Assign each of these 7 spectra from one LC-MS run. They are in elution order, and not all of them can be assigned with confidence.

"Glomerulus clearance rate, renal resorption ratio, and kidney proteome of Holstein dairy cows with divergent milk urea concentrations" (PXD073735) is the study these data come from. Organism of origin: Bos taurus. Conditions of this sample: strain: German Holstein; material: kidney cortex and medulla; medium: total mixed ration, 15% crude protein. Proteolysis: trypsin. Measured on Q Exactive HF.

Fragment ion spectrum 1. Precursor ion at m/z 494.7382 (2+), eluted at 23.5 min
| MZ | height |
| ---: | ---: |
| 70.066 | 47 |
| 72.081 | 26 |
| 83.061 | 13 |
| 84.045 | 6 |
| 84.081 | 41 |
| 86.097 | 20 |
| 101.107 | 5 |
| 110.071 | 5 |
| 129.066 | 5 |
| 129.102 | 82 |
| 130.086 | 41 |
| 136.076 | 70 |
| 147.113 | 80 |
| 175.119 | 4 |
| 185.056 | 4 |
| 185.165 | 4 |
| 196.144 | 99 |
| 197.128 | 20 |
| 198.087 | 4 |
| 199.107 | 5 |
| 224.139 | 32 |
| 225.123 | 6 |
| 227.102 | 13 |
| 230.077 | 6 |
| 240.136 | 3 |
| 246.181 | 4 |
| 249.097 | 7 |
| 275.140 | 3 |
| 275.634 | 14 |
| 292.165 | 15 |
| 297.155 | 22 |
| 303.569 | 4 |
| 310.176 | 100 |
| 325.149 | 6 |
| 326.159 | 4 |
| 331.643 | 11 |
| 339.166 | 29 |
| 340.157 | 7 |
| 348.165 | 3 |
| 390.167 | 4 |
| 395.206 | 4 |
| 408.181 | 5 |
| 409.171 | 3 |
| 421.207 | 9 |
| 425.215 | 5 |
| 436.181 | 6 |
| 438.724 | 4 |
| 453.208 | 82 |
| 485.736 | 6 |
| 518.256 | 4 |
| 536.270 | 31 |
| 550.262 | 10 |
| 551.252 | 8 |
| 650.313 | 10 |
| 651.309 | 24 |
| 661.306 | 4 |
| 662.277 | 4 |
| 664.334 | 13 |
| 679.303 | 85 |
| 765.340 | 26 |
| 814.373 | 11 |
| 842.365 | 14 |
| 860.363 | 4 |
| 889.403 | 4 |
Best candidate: QID[-18.0106]NPEYK
Confidence in the match: 65%
Observed mass: 987.462 Da
Annotation: [(147.113, "y1+"), (310.176, "y2+"), (536.270, "y4+"), (650.313, "y5+"), (339.166, "b3+"), (453.208, "b4+"), (550.262, "b5+"), (679.303, "b6+"), (842.365, "b7+"), (129.102, "y1-H2O+"), (130.086, "y1-NH3+"), (292.165, "y2-H2O+"), (421.207, "y3-H2O+"), (518.256, "y4-H2O+"), (224.139, "b2-H2O+"), (225.123, "b2-NH3+"), (436.181, "b4-NH3+"), (662.277, "b6-NH3+"), (425.215, "a4+"), (651.309, "a6+"), (814.373, "a7+"), (485.736, "precursor-H2O++"), (199.107, "int. PE-CO"), (227.102, "int. PE"), (325.149, "int. ID[-18.0106]N"), (390.167, "int. PEY"), (70.066, "Imm-P"), (84.045, "Imm-E-H2O"), (84.081, "Imm-K-NH3"), (86.097, "Imm-L/I"), (101.107, "Imm-K"), (136.076, "Imm-Y")]

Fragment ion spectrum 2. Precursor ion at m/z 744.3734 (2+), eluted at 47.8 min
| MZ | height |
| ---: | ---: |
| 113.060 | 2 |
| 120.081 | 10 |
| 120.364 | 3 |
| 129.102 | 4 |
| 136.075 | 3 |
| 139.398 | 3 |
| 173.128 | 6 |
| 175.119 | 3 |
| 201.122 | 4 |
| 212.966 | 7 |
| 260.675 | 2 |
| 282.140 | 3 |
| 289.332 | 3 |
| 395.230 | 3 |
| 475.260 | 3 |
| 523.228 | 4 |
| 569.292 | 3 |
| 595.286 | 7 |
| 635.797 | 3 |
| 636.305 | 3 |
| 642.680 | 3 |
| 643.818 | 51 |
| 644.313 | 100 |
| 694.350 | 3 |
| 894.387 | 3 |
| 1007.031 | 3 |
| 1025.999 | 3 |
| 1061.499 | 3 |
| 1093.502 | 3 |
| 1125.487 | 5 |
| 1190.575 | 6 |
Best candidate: SIPPSLTSN[+0.9840]DNSVR
Confidence in the match: 50%
Observed mass: 1486.732 Da
Annotation: [(175.119, "y1+"), (475.260, "y4+"), (1093.502, "y10+"), (1190.575, "y11+"), (644.313, "y12++"), (201.122, "b2+"), (395.230, "b4+"), (635.797, "y12-NH3++"), (173.128, "a2+"), (636.305, "y12-NH3++ 13C")]

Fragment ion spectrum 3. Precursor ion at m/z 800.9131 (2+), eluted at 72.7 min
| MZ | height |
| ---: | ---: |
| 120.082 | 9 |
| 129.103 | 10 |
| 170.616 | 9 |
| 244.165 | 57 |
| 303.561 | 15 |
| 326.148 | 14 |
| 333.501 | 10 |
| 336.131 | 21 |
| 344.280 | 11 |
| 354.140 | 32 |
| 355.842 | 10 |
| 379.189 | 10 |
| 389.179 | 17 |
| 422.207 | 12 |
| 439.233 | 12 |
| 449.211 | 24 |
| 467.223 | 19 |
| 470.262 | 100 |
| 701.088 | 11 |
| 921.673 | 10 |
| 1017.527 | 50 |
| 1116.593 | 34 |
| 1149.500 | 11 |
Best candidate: unidentified
Observed mass: 1599.812 Da

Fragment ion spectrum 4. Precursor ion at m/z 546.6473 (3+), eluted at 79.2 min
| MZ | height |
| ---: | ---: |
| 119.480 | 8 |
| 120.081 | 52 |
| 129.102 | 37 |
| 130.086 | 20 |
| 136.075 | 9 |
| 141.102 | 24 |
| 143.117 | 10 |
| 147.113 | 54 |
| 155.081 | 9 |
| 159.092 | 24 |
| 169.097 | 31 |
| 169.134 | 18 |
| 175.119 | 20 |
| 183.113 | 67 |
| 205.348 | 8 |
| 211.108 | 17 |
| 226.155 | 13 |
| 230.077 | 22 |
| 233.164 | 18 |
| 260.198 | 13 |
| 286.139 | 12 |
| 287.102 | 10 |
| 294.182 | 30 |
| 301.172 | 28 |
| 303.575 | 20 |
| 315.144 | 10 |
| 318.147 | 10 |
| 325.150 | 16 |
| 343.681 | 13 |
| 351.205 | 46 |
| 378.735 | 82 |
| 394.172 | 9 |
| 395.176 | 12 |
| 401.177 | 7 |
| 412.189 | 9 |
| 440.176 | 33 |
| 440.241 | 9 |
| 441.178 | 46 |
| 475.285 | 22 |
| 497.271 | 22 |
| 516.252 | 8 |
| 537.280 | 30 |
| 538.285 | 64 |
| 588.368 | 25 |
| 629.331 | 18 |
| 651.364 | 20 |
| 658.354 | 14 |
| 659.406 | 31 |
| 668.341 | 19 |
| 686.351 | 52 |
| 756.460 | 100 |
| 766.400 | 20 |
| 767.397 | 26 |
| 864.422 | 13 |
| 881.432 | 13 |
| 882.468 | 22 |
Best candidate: PTIM[+15.9949]GIGPVPAISGALK
Confidence in the match: 99%
Intensity explained: 45%
Observed mass: 1636.920 Da
Annotation: [(147.113, "y1+"), (260.198, "y2+"), (475.285, "y5+"), (588.368, "y6+"), (659.406, "y7+"), (756.460, "y8+"), (378.735, "y8++"), (516.252, "b5+"), (629.331, "b6+"), (686.351, "b7+"), (882.468, "b9+"), (129.102, "y1-H2O+"), (130.086, "y1-NH3+"), (294.182, "b3-H2O+"), (668.341, "b7-H2O+"), (658.354, "a7+"), (318.147, "int. IM[+15.9949]G"), (351.205, "int. GPVP"), (497.271, "int. PAISGA")]

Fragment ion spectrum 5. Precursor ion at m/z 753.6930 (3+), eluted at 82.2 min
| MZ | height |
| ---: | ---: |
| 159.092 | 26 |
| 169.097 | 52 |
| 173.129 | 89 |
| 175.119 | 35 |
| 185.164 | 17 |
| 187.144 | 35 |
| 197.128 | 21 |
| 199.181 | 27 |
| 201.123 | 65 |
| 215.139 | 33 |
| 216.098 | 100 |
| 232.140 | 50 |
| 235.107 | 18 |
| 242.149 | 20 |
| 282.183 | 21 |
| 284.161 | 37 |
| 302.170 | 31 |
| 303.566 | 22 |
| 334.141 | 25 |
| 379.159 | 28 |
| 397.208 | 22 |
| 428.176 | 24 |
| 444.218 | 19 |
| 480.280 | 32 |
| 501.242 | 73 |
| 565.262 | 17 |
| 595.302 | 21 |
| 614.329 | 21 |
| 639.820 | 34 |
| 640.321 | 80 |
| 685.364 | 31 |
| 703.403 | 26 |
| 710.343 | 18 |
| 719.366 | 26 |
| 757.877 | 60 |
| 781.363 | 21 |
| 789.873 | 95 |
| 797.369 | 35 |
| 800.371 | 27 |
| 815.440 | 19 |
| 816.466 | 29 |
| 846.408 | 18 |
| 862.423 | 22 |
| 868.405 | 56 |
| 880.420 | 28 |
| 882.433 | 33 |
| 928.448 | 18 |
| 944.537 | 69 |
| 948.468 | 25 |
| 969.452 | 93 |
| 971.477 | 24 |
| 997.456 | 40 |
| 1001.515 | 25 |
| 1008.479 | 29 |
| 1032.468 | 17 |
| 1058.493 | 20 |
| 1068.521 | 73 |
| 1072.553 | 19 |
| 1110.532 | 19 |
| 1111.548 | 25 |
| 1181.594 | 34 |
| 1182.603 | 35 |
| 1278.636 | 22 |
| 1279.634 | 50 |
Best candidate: KGATLVC[+71.0371]AWAEEGADALGPDGR picked at isotope +1
Confidence in the match: 90%
Intensity explained: 17%
Observed mass: 2258.057 Da (M+1 peak)
Annotation: [(175.119, "y1+"), (232.140, "y2+"), (444.218, "y4+"), (501.242, "y5+"), (614.329, "y6+"), (685.364, "y7+"), (928.448, "y10+"), (815.440, "b8+"), (1001.515, "b9+"), (1072.553, "b10+"), (169.097, "b2-NH3+"), (159.092, "Imm-W")]

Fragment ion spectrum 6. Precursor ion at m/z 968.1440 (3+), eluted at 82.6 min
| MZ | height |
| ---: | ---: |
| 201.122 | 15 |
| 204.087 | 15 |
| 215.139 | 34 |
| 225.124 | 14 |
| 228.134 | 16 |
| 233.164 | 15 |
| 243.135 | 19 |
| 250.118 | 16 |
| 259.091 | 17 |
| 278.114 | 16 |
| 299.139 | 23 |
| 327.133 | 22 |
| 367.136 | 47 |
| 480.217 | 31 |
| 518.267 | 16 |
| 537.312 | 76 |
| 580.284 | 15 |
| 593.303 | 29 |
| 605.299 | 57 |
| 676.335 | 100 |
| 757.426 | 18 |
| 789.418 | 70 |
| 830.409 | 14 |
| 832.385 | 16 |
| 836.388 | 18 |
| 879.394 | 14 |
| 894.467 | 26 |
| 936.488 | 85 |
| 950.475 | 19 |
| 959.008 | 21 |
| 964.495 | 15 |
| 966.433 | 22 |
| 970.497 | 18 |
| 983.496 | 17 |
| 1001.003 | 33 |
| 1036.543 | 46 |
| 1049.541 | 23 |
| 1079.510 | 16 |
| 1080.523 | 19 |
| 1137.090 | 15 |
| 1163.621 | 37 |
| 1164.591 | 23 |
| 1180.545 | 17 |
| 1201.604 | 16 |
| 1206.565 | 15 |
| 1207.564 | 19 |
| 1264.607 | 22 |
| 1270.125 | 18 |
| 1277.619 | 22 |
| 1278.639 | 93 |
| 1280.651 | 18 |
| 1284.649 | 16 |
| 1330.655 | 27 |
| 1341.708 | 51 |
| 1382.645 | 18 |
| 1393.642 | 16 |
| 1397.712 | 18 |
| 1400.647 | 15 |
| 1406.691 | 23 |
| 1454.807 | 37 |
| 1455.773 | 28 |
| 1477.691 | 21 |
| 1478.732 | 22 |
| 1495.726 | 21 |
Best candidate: ELEEETGLHTGWIQN[+0.9840]GGLFIASSQQR picked at isotope +1
Confidence in the match: 90%
Intensity explained: 38%
Observed mass: 2901.410 Da (M+1 peak)
Annotation: [(518.267, "y4+"), (605.299, "y5+"), (676.335, "y6+"), (789.418, "y7+"), (936.488, "y8+"), (1163.621, "y11+"), (1278.639, "y12+"), (1406.691, "y13+"), (1001.003, "y18++"), (243.135, "b2+"), (1382.645, "b12+"), (1495.726, "b13+"), (225.124, "b2-H2O+"), (1477.691, "b13-H2O+"), (215.139, "a2+"), (228.134, "int. GGL")]

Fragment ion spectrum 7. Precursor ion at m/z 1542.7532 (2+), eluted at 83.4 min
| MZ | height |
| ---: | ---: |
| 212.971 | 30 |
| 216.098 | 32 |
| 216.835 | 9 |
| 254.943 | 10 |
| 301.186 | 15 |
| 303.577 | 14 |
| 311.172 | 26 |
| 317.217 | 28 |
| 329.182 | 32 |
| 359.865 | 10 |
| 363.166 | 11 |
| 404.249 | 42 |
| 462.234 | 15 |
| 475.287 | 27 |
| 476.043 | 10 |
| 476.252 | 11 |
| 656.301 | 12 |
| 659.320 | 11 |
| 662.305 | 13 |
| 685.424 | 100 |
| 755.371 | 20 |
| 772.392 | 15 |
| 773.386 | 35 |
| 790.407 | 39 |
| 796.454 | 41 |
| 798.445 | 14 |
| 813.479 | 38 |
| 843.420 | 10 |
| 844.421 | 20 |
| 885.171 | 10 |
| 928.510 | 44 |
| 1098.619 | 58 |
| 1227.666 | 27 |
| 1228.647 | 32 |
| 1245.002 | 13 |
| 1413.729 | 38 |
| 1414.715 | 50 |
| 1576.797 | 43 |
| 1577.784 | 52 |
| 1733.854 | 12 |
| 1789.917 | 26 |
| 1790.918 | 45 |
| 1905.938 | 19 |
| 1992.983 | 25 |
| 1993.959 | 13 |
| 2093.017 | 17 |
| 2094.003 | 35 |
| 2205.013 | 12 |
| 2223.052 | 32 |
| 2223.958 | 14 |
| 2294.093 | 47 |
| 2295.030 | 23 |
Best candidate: NTIFTNVAETSDGGVYWEGIDQPLASGIK picked at isotope +2
Confidence in the match: 99%
Intensity explained: 63%
Observed mass: 3083.492 Da (M+2 peak)
Annotation: [(317.217, "y3+"), (404.249, "y4+"), (475.287, "y5+"), (685.424, "y7+"), (813.479, "y8+"), (928.510, "y9+"), (1098.619, "y11+"), (1227.666, "y12+"), (1413.729, "y13+"), (1576.797, "y14+"), (1789.917, "y17+"), (2093.017, "y20+"), (216.098, "b2+"), (329.182, "b3+"), (476.252, "b4+"), (790.407, "b7+"), (796.454, "y8-NH3+"), (2205.013, "y21-NH3+"), (311.172, "b3-H2O+"), (772.392, "b7-H2O+"), (773.386, "b7-NH3+"), (844.421, "b8-NH3+"), (301.186, "a3+"), (363.166, "int. FTN"), (462.234, "int. FTNV"), (1790.918, "y17+ 13C"), (2094.003, "y20+ 13C")]